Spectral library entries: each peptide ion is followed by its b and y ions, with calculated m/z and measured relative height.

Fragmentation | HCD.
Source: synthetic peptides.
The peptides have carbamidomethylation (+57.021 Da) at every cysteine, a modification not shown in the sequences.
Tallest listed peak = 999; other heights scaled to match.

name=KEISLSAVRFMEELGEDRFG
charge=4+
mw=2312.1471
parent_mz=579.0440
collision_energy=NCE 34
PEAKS
	223.108 = 69 = y2
	258.145 = 45 = b2
	286.176 = 6 = b5++
	329.692 = 5 = b6++
	340.654 = 38 = y6++
	371.229 = 73 = b3
	379.209 = 130 = y3
	397.196 = 56 = y7++
	458.261 = 152 = b4
	492.795 = 54 = b9++
	494.236 = 380 = y4
	566.330 = 79 = b10++
	571.345 = 69 = b5
	623.278 = 188 = y5
	631.850 = 124 = b11++
	658.377 = 31 = b6
	680.300 = 999 = y6
	696.371 = 315 = b12++
	729.414 = 28 = b7
	760.893 = 594 = b13++
	792.877 = 18 = y13++
	793.384 = 121 = y7
	817.435 = 25 = b14++
	828.396 = 20 = y14++
	845.945 = 15 = b15++
	871.912 = 21 = y15++
	922.427 = 23 = y8
	984.584 = 10 = b9
//

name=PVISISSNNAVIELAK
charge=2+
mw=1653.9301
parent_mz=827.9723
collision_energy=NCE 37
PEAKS
	147.113 = 93 = y1
	197.128 = 999 = b2
	218.150 = 112 = y2
	310.213 = 184 = b3
	331.234 = 102 = y3
	397.245 = 169 = b4
	460.277 = 152 = y4
	573.361 = 188 = y5
	672.429 = 65 = y6
	743.466 = 38 = y7
	857.509 = 28 = y8
	912.479 = 16 = b9
	971.552 = 21 = y9
	983.516 = 37 = b10
	1058.584 = 37 = y10
	1082.584 = 19 = b11
	1145.616 = 142 = y11
	1258.700 = 23 = y12
	1345.732 = 77 = y13
	1458.816 = 28 = y14
//

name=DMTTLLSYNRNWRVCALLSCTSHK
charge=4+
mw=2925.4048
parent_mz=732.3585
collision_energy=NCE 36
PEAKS
	147.113 = 623 = y1
	236.629 = 35 = y4++
	247.075 = 660 = b2
	284.172 = 401 = y2
	316.645 = 23 = y5++
	348.122 = 156 = b3
	360.161 = 70 = y6++
	371.204 = 179 = y3
	416.703 = 34 = y7++
	449.170 = 41 = b4
	472.251 = 121 = y4
	632.282 = 99 = y5
	719.314 = 372 = y6
	722.355 = 61 = y17+++
	751.365 = 236 = y18+++
	789.060 = 498 = y19+++
	809.403 = 48 = y13++
	826.755 = 417 = y20+++
	832.398 = 132 = y7
	860.437 = 729 = y21+++
	866.424 = 63 = y14++
	894.120 = 999 = y22+++
	991.472 = 98 = b16++
	1048.014 = 120 = b17++
//